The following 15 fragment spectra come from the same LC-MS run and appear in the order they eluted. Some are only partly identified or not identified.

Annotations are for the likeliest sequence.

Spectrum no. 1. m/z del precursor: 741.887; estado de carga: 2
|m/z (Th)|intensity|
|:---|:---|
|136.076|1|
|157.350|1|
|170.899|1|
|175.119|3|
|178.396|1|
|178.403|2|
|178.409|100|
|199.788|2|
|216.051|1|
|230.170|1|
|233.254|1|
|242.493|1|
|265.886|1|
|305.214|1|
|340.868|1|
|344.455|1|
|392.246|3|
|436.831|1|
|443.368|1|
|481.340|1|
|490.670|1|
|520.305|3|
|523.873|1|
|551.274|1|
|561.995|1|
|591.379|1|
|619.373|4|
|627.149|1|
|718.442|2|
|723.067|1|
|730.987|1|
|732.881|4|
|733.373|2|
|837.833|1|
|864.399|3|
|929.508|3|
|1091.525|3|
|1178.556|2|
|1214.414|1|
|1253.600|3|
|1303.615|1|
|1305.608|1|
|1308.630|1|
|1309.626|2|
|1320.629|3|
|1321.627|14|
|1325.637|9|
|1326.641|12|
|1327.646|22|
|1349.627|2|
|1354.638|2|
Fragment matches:
175.12 → y1+ +R
864.40 → y7+
1091.53 → y9+ +QV
392.25 → b1+ +[TMTpro]-S
520.31 → b2+ +Q
619.37 → b3+ +V
718.44 → b4+ +V
591.38 → a3+
732.88 → p-H2O++
733.37 → p-NH3++
305.21 → tag ion
Rank 1: [TMTpro]-SQVVSC[Carbamidomethyl]SQQR [60%] or something else [40%]

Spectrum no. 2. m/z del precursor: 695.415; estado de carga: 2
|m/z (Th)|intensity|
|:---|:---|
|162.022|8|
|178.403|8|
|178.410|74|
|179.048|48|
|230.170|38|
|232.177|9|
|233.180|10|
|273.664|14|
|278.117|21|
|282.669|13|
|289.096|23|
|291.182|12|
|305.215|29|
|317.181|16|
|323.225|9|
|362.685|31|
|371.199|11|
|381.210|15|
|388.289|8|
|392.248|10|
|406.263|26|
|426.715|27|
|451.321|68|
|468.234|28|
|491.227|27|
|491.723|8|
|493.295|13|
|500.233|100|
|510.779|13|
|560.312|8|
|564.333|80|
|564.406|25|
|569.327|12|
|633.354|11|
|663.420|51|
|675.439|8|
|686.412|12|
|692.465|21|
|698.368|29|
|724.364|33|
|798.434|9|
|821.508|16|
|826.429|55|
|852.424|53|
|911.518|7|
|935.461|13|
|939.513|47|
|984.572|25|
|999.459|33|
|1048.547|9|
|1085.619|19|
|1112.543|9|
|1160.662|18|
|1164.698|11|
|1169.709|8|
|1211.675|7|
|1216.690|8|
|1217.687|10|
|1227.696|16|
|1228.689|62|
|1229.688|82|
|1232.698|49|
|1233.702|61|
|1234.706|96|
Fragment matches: no ion series assigned
Rank 1: unknown

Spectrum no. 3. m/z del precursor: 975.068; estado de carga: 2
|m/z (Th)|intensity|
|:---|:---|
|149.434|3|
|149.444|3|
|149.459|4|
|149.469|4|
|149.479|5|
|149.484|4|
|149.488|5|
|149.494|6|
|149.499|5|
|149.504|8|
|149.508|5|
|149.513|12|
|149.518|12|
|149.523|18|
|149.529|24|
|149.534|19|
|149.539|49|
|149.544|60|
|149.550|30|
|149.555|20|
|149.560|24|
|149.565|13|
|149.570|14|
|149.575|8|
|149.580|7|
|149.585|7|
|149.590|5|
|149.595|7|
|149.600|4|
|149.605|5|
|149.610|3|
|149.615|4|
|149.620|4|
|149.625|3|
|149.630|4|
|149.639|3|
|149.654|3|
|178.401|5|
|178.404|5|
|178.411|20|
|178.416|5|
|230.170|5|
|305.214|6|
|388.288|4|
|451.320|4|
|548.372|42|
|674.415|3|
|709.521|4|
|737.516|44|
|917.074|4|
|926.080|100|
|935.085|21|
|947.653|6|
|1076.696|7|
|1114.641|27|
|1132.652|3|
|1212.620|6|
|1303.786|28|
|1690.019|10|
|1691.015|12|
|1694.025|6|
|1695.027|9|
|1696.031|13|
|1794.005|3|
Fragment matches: no ion series assigned
Rank 1: unidentified

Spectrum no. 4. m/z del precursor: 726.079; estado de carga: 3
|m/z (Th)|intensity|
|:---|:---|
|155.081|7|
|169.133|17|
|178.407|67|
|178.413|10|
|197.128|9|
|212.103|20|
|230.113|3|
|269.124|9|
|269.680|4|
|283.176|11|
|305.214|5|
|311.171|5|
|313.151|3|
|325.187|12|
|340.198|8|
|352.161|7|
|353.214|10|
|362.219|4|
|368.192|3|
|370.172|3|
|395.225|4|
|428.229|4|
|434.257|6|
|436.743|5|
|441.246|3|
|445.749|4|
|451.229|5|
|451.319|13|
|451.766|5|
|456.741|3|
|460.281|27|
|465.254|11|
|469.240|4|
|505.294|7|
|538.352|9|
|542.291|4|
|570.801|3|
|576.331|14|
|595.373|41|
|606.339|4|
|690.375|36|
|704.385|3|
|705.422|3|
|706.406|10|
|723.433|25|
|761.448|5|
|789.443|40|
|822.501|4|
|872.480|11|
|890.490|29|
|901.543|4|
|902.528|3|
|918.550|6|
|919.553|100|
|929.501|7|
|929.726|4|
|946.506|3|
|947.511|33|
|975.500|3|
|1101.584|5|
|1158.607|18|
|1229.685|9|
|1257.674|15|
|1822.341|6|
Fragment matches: no ion series assigned
Rank 1: unassigned

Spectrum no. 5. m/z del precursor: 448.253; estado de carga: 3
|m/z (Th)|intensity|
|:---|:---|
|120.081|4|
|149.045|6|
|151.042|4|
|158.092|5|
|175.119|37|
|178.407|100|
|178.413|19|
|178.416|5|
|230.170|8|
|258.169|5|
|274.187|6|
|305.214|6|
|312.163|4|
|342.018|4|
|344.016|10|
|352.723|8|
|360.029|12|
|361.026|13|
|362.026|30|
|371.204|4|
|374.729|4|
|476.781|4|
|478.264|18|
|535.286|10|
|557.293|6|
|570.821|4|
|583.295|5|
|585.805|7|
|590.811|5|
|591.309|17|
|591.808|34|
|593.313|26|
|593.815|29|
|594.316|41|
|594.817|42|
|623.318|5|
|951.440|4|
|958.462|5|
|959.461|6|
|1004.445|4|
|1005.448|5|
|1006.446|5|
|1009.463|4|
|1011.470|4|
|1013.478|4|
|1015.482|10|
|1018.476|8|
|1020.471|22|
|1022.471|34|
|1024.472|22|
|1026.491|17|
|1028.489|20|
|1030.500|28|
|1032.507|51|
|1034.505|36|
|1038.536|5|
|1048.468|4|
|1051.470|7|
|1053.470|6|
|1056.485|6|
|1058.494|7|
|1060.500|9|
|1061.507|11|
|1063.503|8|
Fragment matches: no ion series assigned
Rank 1: unknown

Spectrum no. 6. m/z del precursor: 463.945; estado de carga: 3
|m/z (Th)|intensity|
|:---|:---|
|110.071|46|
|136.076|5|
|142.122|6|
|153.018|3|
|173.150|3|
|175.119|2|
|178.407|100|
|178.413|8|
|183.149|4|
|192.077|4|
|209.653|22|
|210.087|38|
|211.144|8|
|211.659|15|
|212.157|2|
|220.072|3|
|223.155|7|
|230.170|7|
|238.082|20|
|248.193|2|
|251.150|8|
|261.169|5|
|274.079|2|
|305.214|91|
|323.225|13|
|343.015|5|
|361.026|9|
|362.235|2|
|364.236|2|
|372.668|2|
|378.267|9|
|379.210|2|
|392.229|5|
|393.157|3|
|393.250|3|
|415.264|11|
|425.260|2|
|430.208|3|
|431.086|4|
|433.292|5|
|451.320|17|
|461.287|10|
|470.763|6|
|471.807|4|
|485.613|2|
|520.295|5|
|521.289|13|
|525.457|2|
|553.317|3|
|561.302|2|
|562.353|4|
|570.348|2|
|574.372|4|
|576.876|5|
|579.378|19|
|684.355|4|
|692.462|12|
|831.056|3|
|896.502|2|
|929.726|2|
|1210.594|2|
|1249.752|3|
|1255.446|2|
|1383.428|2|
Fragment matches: no ion series assigned
Rank 1: no confident match

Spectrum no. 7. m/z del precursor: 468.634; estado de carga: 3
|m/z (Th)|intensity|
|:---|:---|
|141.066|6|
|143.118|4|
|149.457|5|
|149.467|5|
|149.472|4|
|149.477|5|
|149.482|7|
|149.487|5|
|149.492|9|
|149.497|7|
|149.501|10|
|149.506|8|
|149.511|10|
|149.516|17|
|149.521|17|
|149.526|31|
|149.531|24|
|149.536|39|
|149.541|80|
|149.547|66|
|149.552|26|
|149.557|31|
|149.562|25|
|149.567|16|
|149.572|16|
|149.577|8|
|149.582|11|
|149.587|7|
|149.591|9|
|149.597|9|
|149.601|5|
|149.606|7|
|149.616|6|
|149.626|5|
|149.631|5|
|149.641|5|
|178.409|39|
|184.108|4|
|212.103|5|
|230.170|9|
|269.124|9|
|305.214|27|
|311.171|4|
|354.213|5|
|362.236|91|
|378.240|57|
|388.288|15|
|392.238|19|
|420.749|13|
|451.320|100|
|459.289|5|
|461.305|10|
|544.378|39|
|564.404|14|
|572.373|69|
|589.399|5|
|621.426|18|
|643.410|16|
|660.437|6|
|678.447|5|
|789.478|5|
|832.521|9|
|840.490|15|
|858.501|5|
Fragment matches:
451.32 → y1+ +K[TMTpro]
564.40 → y2+ +L
621.43 → y3+ +G
362.24 → b1+ +[TMTpro]-G
459.29 → b2+ +P
840.49 → b7+
305.21 → tag ion
Rank 1: [TMTpro]-GPVGAPGLK[TMTpro] [65%] or something else [35%]

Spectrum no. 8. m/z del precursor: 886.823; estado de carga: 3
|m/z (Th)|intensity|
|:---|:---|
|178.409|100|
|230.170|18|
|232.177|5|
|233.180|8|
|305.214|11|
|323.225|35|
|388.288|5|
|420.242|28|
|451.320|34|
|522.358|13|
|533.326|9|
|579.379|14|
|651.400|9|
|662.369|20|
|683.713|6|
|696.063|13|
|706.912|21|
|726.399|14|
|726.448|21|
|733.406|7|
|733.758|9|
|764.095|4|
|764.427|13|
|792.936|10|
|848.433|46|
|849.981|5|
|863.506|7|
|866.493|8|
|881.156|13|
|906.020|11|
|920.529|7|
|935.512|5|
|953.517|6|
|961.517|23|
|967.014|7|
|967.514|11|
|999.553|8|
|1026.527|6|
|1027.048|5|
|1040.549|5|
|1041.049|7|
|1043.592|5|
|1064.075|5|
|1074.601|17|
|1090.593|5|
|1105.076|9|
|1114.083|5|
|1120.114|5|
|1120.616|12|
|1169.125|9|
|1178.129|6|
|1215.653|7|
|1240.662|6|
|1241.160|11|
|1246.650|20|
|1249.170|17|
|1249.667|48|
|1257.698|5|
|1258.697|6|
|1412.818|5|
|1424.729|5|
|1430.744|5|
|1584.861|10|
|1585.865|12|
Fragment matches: no ion series assigned
Rank 1: unknown

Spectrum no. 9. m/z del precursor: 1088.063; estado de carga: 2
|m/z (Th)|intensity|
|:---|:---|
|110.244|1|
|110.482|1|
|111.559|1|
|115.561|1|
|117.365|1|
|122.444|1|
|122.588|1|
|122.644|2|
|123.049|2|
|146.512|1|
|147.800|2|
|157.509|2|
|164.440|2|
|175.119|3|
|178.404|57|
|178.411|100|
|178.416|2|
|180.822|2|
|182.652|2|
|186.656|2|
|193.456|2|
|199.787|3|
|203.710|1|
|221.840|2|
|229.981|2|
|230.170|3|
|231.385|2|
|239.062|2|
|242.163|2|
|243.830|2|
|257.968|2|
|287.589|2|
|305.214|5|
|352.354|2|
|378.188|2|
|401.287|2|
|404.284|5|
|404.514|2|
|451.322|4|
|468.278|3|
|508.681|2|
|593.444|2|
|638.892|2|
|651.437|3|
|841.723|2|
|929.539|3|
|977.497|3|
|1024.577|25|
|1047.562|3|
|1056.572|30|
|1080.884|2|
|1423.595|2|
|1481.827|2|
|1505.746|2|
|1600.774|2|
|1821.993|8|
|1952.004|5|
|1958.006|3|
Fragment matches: no ion series assigned
Rank 1: unassigned

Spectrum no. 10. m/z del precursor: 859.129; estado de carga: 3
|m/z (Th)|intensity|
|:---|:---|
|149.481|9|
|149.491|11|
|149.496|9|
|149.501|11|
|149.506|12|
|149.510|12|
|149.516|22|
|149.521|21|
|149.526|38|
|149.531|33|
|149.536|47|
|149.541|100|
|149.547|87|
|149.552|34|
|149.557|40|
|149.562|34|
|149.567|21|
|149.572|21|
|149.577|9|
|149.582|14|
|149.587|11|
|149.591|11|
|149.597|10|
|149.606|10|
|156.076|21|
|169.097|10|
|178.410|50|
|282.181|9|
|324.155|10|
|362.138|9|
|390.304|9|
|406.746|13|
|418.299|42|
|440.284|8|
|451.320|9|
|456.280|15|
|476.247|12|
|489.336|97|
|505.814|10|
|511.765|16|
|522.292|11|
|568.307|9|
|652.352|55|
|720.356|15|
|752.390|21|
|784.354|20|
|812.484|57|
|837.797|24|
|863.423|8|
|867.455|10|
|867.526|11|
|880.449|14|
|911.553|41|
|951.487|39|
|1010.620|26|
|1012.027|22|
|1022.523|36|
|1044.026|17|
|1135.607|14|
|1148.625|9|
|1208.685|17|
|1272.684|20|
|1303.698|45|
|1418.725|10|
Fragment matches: no ion series assigned
Rank 1: unknown

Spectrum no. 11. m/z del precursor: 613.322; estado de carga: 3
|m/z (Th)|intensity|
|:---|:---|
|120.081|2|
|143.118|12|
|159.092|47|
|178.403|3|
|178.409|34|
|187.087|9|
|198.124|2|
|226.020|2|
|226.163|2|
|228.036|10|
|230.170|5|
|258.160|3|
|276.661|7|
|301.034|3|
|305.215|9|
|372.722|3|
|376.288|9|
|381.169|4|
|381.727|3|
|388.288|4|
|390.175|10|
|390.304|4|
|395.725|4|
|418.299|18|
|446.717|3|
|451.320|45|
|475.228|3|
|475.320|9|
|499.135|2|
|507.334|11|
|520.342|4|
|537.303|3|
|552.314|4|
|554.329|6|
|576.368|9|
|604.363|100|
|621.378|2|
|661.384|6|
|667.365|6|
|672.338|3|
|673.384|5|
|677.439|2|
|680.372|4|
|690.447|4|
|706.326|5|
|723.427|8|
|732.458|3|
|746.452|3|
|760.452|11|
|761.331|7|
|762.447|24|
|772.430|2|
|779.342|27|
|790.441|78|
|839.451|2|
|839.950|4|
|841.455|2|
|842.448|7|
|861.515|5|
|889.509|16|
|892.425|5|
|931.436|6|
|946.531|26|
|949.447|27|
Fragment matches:
706.33 → y6+
949.45 → y9+ +SGV
475.23 → y9++
475.32 → b2+ +[TMTpro]-GL
604.36 → b3+ +E
790.44 → b4+ +W
889.51 → b5+ +V
931.44 → y9-H2O+
772.43 → b4-H2O+
576.37 → a3+
762.45 → a4+
861.52 → a5+
159.09 → imm. W
305.22 → tag ion
Rank 1: [TMTpro]-GLEWVSGVSWNGSR [50%] or [TMTpro]-GLEWVGSVSWNGSR [10%] or something else [40%]

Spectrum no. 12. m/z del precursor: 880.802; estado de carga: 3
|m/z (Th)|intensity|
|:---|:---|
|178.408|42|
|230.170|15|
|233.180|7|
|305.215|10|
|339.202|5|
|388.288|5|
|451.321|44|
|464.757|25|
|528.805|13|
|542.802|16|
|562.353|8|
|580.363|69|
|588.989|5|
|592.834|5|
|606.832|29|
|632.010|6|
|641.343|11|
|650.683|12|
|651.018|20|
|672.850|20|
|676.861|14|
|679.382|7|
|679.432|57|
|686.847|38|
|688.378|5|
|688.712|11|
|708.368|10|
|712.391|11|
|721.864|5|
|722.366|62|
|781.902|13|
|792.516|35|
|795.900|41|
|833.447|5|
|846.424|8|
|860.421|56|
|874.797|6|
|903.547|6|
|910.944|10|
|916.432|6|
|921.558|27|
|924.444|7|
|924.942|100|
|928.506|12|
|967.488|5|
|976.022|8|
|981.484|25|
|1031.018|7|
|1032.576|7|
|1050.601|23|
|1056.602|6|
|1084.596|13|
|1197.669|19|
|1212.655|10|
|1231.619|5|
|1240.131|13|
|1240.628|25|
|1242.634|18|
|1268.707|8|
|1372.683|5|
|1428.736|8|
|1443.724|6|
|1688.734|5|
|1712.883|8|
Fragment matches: no ion series assigned
Rank 1: not identified

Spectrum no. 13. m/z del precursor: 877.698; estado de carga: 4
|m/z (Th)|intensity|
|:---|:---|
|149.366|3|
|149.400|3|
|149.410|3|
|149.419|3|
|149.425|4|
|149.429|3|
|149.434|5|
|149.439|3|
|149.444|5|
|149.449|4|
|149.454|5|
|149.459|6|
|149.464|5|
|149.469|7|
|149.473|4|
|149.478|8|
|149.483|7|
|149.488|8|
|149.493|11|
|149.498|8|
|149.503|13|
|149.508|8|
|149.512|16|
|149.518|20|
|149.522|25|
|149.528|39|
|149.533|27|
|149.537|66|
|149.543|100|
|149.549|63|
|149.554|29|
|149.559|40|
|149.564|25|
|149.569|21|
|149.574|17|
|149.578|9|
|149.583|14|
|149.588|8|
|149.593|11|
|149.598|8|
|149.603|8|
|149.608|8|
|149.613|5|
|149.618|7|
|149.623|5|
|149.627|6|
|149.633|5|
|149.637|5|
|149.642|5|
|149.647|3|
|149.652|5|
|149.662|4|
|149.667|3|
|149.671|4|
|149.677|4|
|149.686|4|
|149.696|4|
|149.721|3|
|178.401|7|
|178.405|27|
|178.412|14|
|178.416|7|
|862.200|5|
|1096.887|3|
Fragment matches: no ion series assigned
Rank 1: no confident match

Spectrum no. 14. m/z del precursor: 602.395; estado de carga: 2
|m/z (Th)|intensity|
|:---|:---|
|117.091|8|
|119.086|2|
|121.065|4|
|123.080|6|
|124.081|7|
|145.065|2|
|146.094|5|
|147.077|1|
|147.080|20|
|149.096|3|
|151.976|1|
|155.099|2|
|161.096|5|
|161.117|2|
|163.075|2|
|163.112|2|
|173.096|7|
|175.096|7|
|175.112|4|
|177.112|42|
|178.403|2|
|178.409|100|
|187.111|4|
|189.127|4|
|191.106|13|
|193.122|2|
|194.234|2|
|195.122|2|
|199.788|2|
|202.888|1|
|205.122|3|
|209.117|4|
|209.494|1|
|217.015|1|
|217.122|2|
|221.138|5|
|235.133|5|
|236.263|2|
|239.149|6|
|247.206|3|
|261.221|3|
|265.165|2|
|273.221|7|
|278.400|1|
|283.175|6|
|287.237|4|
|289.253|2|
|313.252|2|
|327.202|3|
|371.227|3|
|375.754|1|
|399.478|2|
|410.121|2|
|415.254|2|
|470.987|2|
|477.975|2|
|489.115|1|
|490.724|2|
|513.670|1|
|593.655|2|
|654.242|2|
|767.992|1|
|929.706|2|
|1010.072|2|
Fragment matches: no ion series assigned
Rank 1: unknown

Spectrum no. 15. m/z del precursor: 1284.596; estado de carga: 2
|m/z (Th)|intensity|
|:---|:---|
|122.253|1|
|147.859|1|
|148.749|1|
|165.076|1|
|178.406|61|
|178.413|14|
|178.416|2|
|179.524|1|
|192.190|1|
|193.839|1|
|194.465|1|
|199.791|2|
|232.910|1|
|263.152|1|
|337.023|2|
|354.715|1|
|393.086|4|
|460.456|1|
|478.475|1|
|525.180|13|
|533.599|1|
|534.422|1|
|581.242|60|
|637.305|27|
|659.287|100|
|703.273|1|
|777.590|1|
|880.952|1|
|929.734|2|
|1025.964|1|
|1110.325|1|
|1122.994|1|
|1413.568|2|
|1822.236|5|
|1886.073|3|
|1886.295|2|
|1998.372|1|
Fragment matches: no ion series assigned
Rank 1: not identified

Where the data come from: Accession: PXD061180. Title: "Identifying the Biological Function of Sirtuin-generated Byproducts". Material from Homo sapiens was analysed. Experimental condition: strain: HCT116; material: cell lysate; extract: soluble fraction after 48-58 °C heat gradient; multiplexed treatments: water control, O-acetyl-ADP-ribose, ADP-ribose, nicotinamide, NAD, AMP (1 mM each). The protease used was trypsin. The mass spectrometer used was Orbitrap Fusion Lumos, with HCD as the fragmentation method.